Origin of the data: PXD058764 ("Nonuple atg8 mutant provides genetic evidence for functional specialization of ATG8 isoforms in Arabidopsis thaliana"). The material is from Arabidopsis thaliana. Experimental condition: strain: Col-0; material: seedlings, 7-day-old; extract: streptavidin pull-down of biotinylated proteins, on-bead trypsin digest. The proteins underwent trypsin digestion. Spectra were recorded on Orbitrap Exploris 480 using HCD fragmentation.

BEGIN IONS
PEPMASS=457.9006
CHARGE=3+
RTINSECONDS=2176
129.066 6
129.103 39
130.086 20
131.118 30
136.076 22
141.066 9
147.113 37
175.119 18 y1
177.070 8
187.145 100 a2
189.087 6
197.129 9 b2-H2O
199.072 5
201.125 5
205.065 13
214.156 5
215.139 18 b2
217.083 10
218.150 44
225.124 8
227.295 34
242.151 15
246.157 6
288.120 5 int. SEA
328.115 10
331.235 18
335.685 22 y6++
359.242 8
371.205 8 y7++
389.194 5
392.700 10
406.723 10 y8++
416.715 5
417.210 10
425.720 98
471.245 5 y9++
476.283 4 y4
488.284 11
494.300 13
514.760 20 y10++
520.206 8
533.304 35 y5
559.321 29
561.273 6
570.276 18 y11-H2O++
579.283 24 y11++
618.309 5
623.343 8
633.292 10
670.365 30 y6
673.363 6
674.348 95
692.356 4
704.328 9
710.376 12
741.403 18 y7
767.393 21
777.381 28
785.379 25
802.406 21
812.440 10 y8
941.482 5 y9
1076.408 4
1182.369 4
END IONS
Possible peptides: {"TLESEAAHGTVTR": "99%"}
Calculated monoisotopic mass: 1370.6790 Da
Bond coverage: 9 of 12
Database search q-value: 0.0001